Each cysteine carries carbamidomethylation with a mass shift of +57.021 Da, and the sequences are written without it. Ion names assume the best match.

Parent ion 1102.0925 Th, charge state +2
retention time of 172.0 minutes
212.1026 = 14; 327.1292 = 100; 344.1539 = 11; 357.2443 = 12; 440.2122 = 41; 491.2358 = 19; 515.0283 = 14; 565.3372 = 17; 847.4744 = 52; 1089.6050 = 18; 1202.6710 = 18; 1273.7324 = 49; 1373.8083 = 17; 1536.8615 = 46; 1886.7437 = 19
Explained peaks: {"int(PND)": 327.1292, "y8": 847.4744, "y12": 1273.7324, "b4": 440.2122, "int(PANHA)": 491.2358, "y10": 1089.6050, "y11": 1202.6710, "y5": 565.3372, "int(PN)": 212.1026, "y3": 357.2443}
Candidate: DLPNDIYVAIEIPANHAPIK
How sure: highly likely, 90%
Modifications: none; Calculated mass: 2202.1685 Da; Error: +0.9 ppm; Matched intensity: 76%; Cleavages seen: 7 of 19; Protein: Inorganic pyrophosphatase (ppa, Q9HWZ6); Residues: 11-30; Taxon: Pseudomonas aeruginosa

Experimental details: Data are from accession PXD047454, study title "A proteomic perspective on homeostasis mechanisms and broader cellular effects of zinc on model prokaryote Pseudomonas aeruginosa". The sample was taken from Pseudomonas aeruginosa PAO1. Sample conditions: material: cells; medium: M9 minimal medium; time: 16 h (mid-log phase). The protein sample was treated with trypsin for digestion. Measured on Q Exactive.